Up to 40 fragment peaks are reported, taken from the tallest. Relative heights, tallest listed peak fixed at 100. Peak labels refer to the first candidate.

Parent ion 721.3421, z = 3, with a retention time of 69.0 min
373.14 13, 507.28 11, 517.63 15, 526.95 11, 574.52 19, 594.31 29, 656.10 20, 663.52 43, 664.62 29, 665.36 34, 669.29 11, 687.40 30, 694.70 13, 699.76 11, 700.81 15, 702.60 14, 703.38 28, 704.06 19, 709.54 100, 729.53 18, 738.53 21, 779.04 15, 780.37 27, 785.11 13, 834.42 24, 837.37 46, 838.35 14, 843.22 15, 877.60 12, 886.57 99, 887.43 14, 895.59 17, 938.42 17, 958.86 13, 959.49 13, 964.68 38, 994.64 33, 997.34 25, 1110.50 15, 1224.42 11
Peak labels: y4 at 507.28; y5 +S at 594.31; y6 +A at 665.36; y7 +D at 780.37; y8 +G at 837.37; y9 +T at 938.42; y10^2 +N at 526.95; y13^2 +FYL at 738.53; y16^2 +SQV at 895.59; b4 at 373.14; b7 +SQV at 687.40; b8 +F at 834.42; b9 +Y at 997.34; b10 +L at 1110.50; b12^2 +NT at 663.52; b15^2 +GDA at 785.11; b18^2 +SNF at 958.86; b19^2 +A at 994.64; y11-H2O^2 at 574.52; y13-H2O^2 at 729.53; y14-H2O^2 at 779.04; y16-H2O^2 at 886.57; y18-H2O^2 at 964.68; b7-H2O at 669.29; y8 13C at 838.35
Putative peptide: TN(+0.98)GVSQVFYLNTGDASNFAR
Posterior probability: 90%
Mods: deamidation on N2
Calculated monoisotopic mass: 2161.0076 Da
Error: -1.5 ppm
Share of listed intensity explained: 66%
Backbone bonds with an ion: 13 of 19
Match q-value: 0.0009
Observed mass: 2161.004 Da
Order not shown by the fragments: T1-V4, S5-V7, N17-F18

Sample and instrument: Cleaved with trypsin. Instrument = LTQ Orbitrap Velos; fragmentation = CID. Fragment masses are of low resolution, good to about 0.5 m/z.